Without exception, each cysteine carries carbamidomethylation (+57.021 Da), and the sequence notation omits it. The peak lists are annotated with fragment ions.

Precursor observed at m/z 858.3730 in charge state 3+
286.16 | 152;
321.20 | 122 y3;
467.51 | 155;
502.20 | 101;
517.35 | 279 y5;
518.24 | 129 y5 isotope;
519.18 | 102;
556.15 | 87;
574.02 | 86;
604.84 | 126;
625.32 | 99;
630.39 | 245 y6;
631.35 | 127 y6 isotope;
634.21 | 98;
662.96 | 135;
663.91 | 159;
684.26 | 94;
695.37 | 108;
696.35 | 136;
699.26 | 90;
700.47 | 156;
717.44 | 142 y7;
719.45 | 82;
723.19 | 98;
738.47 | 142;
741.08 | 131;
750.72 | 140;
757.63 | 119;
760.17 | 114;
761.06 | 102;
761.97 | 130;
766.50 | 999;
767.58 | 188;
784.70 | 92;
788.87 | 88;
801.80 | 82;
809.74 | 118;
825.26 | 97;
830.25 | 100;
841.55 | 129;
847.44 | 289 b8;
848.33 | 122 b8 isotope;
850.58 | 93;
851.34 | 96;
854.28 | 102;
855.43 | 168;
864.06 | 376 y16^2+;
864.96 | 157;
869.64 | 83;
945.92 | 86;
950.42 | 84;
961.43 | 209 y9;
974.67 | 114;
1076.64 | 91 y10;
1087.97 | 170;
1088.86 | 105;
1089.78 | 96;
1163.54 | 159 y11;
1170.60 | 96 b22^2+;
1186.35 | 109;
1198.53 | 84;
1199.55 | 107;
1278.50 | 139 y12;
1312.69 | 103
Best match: VEEESTGDPFGFDSDDESLPVSSK
Estimated confidence: 0.90
PTMs: none; Monoisotopic mass: 2572.0977 Da; Share of listed intensity explained: 28%; Bonds covered: 10 of 23; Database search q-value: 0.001; From protein: Wings apart-like protein homolog (WAPL, Q7Z5K2); Position in protein: 64-87; Taxon: Homo sapiens; Measured neutral mass: 2572.097 Da

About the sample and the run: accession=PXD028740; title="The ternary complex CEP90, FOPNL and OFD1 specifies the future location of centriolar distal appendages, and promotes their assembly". Species sampled: Homo sapiens. Digest: trypsin. The instrument in this experiment was Orbitrap Fusion; ions were fragmented by CID. The fragment scans are low resolution (about ±0.5 m/z).